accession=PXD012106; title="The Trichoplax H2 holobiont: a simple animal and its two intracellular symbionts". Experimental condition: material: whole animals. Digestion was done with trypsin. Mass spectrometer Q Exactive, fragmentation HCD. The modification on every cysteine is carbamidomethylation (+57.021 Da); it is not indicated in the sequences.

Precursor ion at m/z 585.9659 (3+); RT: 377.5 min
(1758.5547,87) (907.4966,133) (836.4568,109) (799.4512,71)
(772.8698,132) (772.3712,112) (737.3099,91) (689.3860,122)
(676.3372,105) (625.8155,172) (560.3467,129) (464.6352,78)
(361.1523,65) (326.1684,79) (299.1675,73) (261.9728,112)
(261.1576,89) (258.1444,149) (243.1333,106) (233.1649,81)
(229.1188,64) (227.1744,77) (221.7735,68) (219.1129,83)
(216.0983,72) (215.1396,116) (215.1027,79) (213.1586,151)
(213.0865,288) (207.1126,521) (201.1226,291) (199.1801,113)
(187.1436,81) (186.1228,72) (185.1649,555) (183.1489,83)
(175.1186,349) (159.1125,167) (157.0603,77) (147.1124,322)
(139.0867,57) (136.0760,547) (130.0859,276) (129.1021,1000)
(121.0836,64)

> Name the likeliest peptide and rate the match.
SGLFTPDMAFEGVTKR
Assignment confidence: probable
Runners-up: none found

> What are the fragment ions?
y1+	175.12
b3+	258.14
y5+	560.35
y11++	625.82
y12++	676.34
y6+	689.39
y7+	836.46
y8+	907.50

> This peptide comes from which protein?
dynamin GTPase (TRIADDRAFT_53484, B3RPC4, Trichoplax adhaerens), residues 399 to 414.